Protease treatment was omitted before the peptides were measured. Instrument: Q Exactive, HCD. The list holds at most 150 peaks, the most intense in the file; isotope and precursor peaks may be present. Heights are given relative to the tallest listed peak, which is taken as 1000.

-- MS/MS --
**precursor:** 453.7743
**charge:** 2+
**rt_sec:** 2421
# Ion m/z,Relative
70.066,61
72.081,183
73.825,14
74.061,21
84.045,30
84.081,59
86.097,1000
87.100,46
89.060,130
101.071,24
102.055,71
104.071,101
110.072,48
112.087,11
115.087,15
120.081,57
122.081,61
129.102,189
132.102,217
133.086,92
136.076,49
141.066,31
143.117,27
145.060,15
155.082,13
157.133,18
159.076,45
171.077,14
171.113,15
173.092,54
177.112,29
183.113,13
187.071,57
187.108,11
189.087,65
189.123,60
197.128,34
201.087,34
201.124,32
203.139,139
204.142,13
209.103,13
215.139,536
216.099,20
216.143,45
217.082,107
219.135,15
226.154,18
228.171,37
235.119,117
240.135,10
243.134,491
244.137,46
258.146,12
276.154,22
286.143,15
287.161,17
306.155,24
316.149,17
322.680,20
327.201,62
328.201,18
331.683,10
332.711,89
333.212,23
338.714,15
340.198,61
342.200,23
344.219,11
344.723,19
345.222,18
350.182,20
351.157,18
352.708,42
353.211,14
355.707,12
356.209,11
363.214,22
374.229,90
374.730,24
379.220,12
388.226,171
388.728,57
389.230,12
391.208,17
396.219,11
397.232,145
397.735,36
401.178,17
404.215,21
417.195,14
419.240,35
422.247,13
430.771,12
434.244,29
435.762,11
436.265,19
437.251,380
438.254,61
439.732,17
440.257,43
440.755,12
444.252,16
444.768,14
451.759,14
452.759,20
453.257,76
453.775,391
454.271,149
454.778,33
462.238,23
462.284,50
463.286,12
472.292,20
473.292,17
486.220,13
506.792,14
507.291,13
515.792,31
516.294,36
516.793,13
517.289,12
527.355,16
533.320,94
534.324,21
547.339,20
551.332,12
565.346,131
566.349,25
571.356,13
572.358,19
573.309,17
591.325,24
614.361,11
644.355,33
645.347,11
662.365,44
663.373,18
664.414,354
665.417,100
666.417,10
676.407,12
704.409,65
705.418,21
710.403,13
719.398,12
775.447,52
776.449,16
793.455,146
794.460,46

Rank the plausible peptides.
LEVKPHAL, probability 99%

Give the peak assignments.
70.066 = Imm-P, 72.081 = Imm-V, 84.045 = Imm-E-H2O, 84.081 = Imm-K-NH3, 86.097 = Imm-L/I, 87.100 = Imm-L/I 13C, 102.055 = Imm-E, 110.072 = Imm-H, 132.102 = y1+, 203.139 = y2+, 204.142 = y2+ 13C, 209.103 = int. HA, 215.139 = a2+, 216.143 = a2+ 13C, 226.154 = int. KP, 228.171 = int. VK, 235.119 = int. PH, 243.134 = b2+, 244.137 = b2+ 13C, 306.155 = int. PHA, 332.711 = y6++, 333.212 = y6++ 13C, 340.198 = y3+, 342.200 = b3+, 352.708 = b6++, 353.211 = b6++ 13C, 363.214 = int. KPH, 379.220 = b7-H2O++, 388.226 = b7++, 388.728 = b7++ 13C, 389.230 = b7++ 13C2, 397.232 = y7++, 397.735 = y7++ 13C, 419.240 = y4-H2O+, 437.251 = y4+, 438.254 = y4+ 13C, 444.768 = p-H2O++, 453.775 = p++, 462.284 = int. VKPH, 463.286 = int. VKPH 13C, 565.346 = y5+, 566.349 = y5+ 13C, 664.414 = y6+, 665.417 = y6+ 13C, 666.417 = y6+ 13C2, 704.409 = b6+, 705.418 = b6+ 13C, 775.447 = b7+, 776.449 = b7+ 13C, 793.455 = y7+, 794.460 = y7+ 13C

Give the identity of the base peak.
You are looking at Imm-L/I at m/z 86.097, which corresponds to the immonium ion of leucine or isoleucine.